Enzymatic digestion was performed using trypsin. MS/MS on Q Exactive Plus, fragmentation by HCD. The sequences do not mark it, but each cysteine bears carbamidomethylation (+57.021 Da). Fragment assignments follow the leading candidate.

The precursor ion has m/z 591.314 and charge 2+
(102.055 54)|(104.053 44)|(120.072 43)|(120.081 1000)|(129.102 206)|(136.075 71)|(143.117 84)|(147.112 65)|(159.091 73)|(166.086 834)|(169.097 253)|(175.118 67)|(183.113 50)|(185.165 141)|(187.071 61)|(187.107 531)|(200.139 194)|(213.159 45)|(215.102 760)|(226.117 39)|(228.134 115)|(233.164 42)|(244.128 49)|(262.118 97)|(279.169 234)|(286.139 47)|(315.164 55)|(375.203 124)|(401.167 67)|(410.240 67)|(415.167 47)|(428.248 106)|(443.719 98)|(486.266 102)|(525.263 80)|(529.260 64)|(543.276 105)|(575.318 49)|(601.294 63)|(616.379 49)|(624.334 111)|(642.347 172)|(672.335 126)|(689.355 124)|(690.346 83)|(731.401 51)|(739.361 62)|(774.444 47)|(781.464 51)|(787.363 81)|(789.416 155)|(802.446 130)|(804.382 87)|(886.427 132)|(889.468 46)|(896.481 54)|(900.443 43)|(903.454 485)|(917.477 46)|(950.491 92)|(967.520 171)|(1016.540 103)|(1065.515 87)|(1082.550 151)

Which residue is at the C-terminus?
F = phenylalanine.

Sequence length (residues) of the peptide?
It has 10 residues.

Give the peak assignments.
y1 +F 166.09, y2 +L 279.17, y6 781.46, y7 +D 896.48, y8 +A 967.52, y9 +D 1082.55, b2 +VD 215.10, b3 +A 286.14, b4 +D 401.17, b5 +K 529.26, b6 +L 642.35, b7 +F 789.42, b8 +N 903.45, b9 +L 1016.54, y3-H2O 375.20, y8-NH3 950.49, y9-NH3 1065.52, b6-H2O 624.33, b8-NH3 886.43, b8-NH3²⁺ 443.72, a2 187.11, int(DA) 187.07, int(NL-CO) 200.14, int(NL) 228.13, int(DK) 244.13, int(FN) 262.12, int(ADK) 315.16, int(ADKL) 428.25, F immonium 120.08

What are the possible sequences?
VDADKLFNLF
Posterior probability: 99%
Not ruled out: none

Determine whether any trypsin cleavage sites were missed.
Missed cleavages: 1; C-terminal to K5.